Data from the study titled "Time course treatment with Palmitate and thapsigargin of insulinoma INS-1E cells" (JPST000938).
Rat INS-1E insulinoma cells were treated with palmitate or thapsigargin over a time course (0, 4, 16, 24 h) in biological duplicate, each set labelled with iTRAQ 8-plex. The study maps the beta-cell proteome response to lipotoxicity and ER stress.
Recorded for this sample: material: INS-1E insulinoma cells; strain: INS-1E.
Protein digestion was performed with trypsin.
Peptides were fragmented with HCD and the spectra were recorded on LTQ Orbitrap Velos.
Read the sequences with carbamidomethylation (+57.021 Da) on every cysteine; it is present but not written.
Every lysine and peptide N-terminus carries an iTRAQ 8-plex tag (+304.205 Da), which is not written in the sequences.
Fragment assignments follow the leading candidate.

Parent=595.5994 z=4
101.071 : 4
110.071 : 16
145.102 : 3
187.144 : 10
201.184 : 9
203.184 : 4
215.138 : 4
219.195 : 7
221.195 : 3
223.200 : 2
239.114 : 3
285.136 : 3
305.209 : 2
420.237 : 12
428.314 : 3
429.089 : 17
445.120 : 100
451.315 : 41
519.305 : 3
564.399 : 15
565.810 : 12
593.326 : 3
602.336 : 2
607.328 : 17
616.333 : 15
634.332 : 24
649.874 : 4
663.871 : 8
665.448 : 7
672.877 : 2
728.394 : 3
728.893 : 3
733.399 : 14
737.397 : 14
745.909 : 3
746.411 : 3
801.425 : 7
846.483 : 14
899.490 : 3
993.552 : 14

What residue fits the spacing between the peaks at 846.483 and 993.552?
The interval measures 147.069 and matches phenylalanine (F), residue mass 147.068.

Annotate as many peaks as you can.
y1 +K: 451.315
y2 +I: 564.399
y3 +T: 665.448
b1 +D: 420.237
b2 +V: 519.305
b3 +D: 634.332
b4 +V: 733.399
b5 +I: 846.483
b6 +F: 993.552
b7++ +H: 565.810
b8++ +T: 616.333
b9++ +I: 672.877
b10++ +E: 737.397
b11++ +Q: 801.425
b8-H2O++: 607.328
b9-H2O++: 663.871
b10-H2O++: 728.394
b13-H2O++: 899.490
int(TI-CO): 187.144
int(TI): 215.138
int(HT): 239.114
int(FH): 285.136
immonium Q: 101.071
immonium H: 110.071
whole tag: 305.209
b10-H2O++ 13C: 728.893

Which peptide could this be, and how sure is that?
#1 DVDVIFHTIEQLTIK: 0.99

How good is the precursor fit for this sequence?
Error +0.6 ppm vs. calculated m/z 595.5990.